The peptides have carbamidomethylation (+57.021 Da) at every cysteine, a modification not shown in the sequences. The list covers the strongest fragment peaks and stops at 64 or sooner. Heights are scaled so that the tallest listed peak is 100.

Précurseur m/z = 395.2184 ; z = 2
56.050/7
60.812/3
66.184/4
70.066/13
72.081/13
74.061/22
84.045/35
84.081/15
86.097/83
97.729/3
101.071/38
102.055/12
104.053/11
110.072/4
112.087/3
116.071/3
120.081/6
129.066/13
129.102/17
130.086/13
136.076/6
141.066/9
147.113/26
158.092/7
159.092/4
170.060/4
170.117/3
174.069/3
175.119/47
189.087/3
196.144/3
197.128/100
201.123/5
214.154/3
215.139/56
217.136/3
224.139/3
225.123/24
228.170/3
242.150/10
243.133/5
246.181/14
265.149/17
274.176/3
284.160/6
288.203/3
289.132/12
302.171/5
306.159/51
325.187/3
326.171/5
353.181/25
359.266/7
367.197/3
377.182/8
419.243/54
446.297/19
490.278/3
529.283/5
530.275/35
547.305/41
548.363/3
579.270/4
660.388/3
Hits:
1. ELGAMLR [0.99]
Modified residues: none | Formula: C33H60N10O10S | Precursor error: +1.0 ppm | Cleavages seen: 6 of 6 | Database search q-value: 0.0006 | Protein: Atypical kinase COQ8B, mitochondrial (Coq8b, Q566J8) | Protein positions: 4-10 | Taxon: Mus musculus | Termini: one end was not made by the enzyme
Peaks accounted for: 175.119 y1, 288.203 y2, 419.243 y3, 490.278 y4, 547.305 y5, 660.388 y6, 243.133 b2, 158.092 y1-NH3, 530.275 y5-NH3, 225.123 b2-H2O, 353.181 b4-H2O, 102.055 a1, 215.139 a2, 101.071 int. GA-CO, 129.066 int. GA, 242.150 int. LGA, 84.045 imm. E-H2O, 86.097 imm. L/I, 104.053 imm. M, 112.087 imm. R-NH3

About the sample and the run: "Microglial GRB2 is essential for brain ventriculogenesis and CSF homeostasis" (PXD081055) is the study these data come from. The sample is from Mus musculus. Sample details: material: whole brain; genotype: microglia-specific Grb2 knockout (Cx3cr1-Cre Grb2 fl/fl); health: hydrocephalus. For digestion, trypsin was used. For these measurements the instrument was Q Exactive Plus and fragmentation was done by HCD.